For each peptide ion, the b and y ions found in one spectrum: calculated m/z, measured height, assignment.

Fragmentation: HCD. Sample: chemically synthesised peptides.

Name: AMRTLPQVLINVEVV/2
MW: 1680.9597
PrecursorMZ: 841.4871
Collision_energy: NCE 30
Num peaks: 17
118.086 14 y1
217.155 28 y2
399.718 19 b7^2
449.252 84 b8^2
505.794 100 b9^2
562.336 49 b10^2
573.318 37 b5
619.358 40 b11^2
668.892 87 b12^2
670.370 8 b6
798.429 27 b7
897.497 72 b8
1010.582 69 b9
1123.666 73 b10
1237.708 34 b11
1336.777 17 b12
1465.820 28 b13

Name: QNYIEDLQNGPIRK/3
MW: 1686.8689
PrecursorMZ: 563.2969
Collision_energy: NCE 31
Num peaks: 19
147.113 23 y1
243.109 15 b2
285.690 6 y5^2
303.214 9 y2
342.711 7 y6^2
406.741 9 y7^2
463.283 32 y8^2
513.351 20 y4
520.796 28 y9^2
570.372 57 y5
585.317 100 y10^2
641.859 77 y11^2
684.415 71 y6
723.391 24 y12^2
763.326 9 b6
780.412 7 y13^2
812.474 22 y7
925.558 7 y8
1040.585 7 y9

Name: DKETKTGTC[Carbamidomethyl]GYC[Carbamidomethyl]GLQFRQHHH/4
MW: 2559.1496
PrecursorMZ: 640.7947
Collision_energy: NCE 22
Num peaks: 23
156.077 40 y1
244.129 23 b2
293.136 4 y2
373.172 11 b3
431.215 3 y6^2
431.219 3 b8^2
494.898 3 y11^3
511.235 5 b9^2
567.249 5 y13^3
567.252 5 b15^3
621.277 4 b11^2
653.621 5 y16^3
660.312 16 y10^2
696.320 9 y17^3
701.292 3 b12^2
730.002 35 y18^3
741.844 7 y11^2
756.681 7 b19^3
770.355 17 y12^2
773.016 100 y19^3
802.367 65 b20^3
850.370 6 y13^2
850.374 6 b15^2

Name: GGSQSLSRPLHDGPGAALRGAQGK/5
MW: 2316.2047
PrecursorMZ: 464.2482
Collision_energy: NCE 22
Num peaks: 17
115.050 20 b2
147.113 2 y1
202.082 7 b3
342.533 9 y11^3
361.540 2 y12^3
399.883 2 y13^3
463.901 33 b14^3
464.770 100 y10^2
513.296 14 y11^2
515.615 4 y16^3
541.807 12 y12^2
596.659 7 y18^3
599.320 11 y13^2
634.354 5 y19^3
646.821 2 b13^2
663.364 26 y20^3
772.918 3 y16^2

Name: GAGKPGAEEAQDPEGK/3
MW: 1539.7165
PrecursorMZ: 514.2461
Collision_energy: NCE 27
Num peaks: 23
129.066 40 b2
147.113 10 y1
204.134 28 y2
215.618 6 y4^2
314.182 8 b4
334.672 11 b8^2
337.161 14 y6^2
372.680 14 y7^2
399.193 37 b9^2
430.230 88 y4
434.712 9 b10^2
539.294 20 b7
545.257 65 y5
556.254 10 b12^2
614.278 42 y12^2
668.336 51 b8
673.315 72 y6
678.326 9 y13^2
706.836 100 y14^2
744.352 54 y7
797.379 51 b9
868.416 21 b10
873.395 18 y8

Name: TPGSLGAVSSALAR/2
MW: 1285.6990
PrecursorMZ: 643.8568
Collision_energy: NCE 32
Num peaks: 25
175.119 10 y1
199.108 16 b2
246.156 3 y2
256.129 11 b3
343.161 22 b4
352.208 1 y7^2
359.240 2 y3
430.277 3 y4
456.245 8 b5
472.780 1 y10^2
513.267 2 b6
516.296 1 y11^2
517.309 9 y5
593.333 52 y13^2
604.341 41 y6
683.372 3 b8
703.410 34 y7
770.404 1 b9
774.447 22 y8
831.468 100 y9
944.552 28 y10
1031.584 15 y11
1041.557 1 b12
1088.606 32 y12
1185.659 2 y13

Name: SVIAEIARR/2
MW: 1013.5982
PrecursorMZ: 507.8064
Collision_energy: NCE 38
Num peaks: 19
175.119 100 y1
187.108 99 b2
258.174 24 y4^2
300.192 38 b3
322.696 5 y5^2
331.220 5 y2
358.214 26 y6^2
371.229 12 b4
402.257 14 y3
414.756 92 y7^2
464.290 21 y8^2
500.271 9 b5
515.341 27 y4
613.356 2 b6
644.384 25 y5
684.393 1 b7
715.421 71 y6
828.505 33 y7
840.494 16 b8

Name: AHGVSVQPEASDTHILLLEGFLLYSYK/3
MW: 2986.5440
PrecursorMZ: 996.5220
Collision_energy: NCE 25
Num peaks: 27
209.103 51 b2
266.125 24 b3
365.193 30 b4
397.208 14 y3
551.294 14 b6
560.271 9 y4
679.352 27 b7
708.829 25 b14^2
765.371 68 b15^2
821.913 61 b16^2
878.455 56 b17^2
905.511 11 y15^2
934.997 32 b18^2
976.485 10 b10
990.529 100 y8
999.518 28 b19^2
1101.563 9 b21^2
1119.572 41 y9
1155.107 58 y20^2
1158.105 10 b22^2
1214.647 13 b23^2
1232.656 45 y10
1279.591 13 b13
1312.186 43 y23^2
1345.740 24 y11
1390.231 63 y25^2
1458.824 35 y12

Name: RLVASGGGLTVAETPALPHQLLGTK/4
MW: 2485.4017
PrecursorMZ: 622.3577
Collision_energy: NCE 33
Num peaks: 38
147.113 13 y1
248.160 3 y2
305.182 13 y3
321.190 11 b7^2
349.701 7 b8^2
369.261 5 b3
392.236 6 y11^3
398.737 9 y7^2
406.243 6 b9^2
418.266 6 y4
440.298 7 b4
447.264 23 y8^2
456.767 38 b10^2
503.806 6 y9^2
527.330 6 b5
531.350 6 y5
539.324 4 y10^2
584.352 6 b6
587.851 88 y11^2
606.341 2 b13^2
638.375 32 y12^2
641.373 14 b7
659.409 9 y6
698.394 100 b8
702.896 10 y13^2
738.414 36 y14^2
787.949 7 y15^2
796.468 10 y7
797.452 4 b17^2
811.478 42 b9
838.473 3 y16^2
893.520 98 y8
912.526 30 b10
1006.604 11 y9
1011.595 5 b11
1077.641 6 y10
1174.694 32 y11
1275.742 4 y12

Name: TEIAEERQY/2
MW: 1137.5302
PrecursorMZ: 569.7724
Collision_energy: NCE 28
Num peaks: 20
182.081 3 y1
231.098 100 b2
310.140 1 y2
344.182 16 b3
362.667 1 y5^2
398.185 1 y6^2
415.219 4 b4
454.727 8 y7^2
466.241 6 y3
479.235 1 b8^2
519.249 1 y8^2
544.261 1 b5
595.283 16 y4
673.304 1 b6
724.326 25 y5
795.363 60 y6
829.405 2 b7
908.447 47 y7
957.464 2 b8
1037.490 2 y8

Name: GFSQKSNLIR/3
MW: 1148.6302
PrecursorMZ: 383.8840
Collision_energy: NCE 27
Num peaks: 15
175.119 17 y1
201.147 1 y3^2
205.097 19 b2
288.203 21 y2
292.129 2 b3
365.732 27 y6^2
401.287 13 y3
429.761 5 y7^2
473.277 100 y8^2
515.330 15 y4
546.812 1 y9^2
602.362 67 y5
730.457 55 y6
749.358 1 b7
858.516 1 y7

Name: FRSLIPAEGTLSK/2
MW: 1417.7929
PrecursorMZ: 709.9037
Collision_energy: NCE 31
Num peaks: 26
147.113 25 y1
234.145 66 y2
304.177 7 b2
347.229 21 y3
357.719 2 b6^2
391.209 2 b3
448.277 6 y4
457.758 6 b8^2
458.261 2 y9^2
486.269 12 b9^2
504.293 7 b4
505.298 26 y5
536.793 12 b10^2
617.377 100 b5
634.341 6 y6
636.851 5 b12^2
705.378 5 y7
785.467 21 b7
802.430 66 y8
914.509 40 b8
915.515 18 y9
971.531 21 b9
1072.579 43 b10
1115.631 8 y11
1185.663 38 b11
1272.695 22 b12

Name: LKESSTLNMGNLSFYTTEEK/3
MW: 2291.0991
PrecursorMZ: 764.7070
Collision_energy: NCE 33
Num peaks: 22
147.113 29 y1
203.103 6 y3^2
242.186 14 b2
276.155 24 y2
371.229 10 b3
405.198 15 y3
506.246 41 y4
545.293 12 b5
588.290 7 b11^2
607.293 53 y5
644.832 9 b12^2
646.341 17 b6
759.425 16 b7
770.357 72 y6
873.468 36 b8
917.425 64 y7
1004.457 100 y8
1061.530 10 b10
1117.541 17 y9
1175.573 16 b11
1231.584 11 y10
1288.606 16 y11